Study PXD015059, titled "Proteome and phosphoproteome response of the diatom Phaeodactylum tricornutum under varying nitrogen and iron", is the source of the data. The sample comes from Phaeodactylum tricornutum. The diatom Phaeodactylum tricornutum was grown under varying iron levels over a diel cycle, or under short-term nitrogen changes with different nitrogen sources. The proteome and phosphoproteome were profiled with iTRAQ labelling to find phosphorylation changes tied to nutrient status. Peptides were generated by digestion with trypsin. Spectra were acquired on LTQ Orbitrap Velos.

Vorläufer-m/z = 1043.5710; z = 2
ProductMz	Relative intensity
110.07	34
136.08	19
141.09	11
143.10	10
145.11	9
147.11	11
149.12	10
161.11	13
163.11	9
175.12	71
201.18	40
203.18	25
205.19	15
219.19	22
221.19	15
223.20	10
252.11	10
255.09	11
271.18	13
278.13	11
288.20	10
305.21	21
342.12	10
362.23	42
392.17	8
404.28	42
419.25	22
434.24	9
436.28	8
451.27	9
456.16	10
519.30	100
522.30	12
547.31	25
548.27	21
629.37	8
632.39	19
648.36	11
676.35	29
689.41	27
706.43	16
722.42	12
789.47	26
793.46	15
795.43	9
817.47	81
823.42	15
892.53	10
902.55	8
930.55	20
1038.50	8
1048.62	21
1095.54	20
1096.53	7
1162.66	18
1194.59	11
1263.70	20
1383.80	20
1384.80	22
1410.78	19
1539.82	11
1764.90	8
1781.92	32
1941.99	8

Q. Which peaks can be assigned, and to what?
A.
* 175.12 = y1 +R
* 288.20 = y2 +L
* 451.27 = y3 +Y
* 522.30 = y4 +A
* 722.42 = y6 +SL
* 793.46 = y7 +A
* 892.53 = y8 +V
* 1048.62 = y10 +GV
* 1162.66 = y11 +N
* 1263.70 = y12 +T
* 1410.78 = y13 +F
* 1539.82 = y14 +E
* 362.23 = b1 +(+304.21)-G
* 419.25 = b2 +G
* 547.31 = b3 +Q
* 676.35 = b4 +E
* 823.42 = b5 +F
* 1038.50 = b7 +TN
* 1095.54 = b8 +G
* 1194.59 = b9 +V
* 271.18 = y2-17
* 434.24 = y3-17
* 1781.92 = b15-17
* 648.36 = a4
* 795.43 = a5
* 136.08 = imm(Y)

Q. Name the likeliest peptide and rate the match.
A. (+304.21)-GGQEFTNGVVASLAYLR
Chance of being right: 0.99

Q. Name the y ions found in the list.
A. y1, y2, y3, y4, y6, y7, y8, y10, y11, y12, y13 and y14.

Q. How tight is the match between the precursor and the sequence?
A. Compared with the calculated m/z (1043.5654), the error amounts to +5.4 ppm.

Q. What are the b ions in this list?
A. b1, b2, b3, b4, b5, b7, b8 and b9.

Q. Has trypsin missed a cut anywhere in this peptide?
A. The peptide contains none.